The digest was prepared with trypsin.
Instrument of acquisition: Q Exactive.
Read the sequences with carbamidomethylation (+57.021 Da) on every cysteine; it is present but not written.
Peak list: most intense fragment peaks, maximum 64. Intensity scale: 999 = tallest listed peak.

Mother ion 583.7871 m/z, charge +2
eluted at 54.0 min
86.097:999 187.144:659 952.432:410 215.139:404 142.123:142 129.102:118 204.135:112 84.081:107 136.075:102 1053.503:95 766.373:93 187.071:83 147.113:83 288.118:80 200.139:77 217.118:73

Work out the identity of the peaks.
mz,ion
84.081,immonium K-17
86.097,immonium L/I
129.102,y1-18
136.075,immonium Y
147.113,y1
187.071,GE internal
187.144,a2
204.135,y2
215.139,b2
288.118,TGE internal
766.373,y7
952.432,y9

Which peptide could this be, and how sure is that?
LTGEANDYVGK
Confidence in the match: firm

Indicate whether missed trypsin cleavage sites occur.
None.

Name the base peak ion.
m/z 86.097 represents immonium L/I, namely the immonium ion of leucine or isoleucine.

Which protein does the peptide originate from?
glutamate synthase (ferredoxin) (glsF, B8CE01, Thalassiosira pseudonana), residues 1428 to 1438.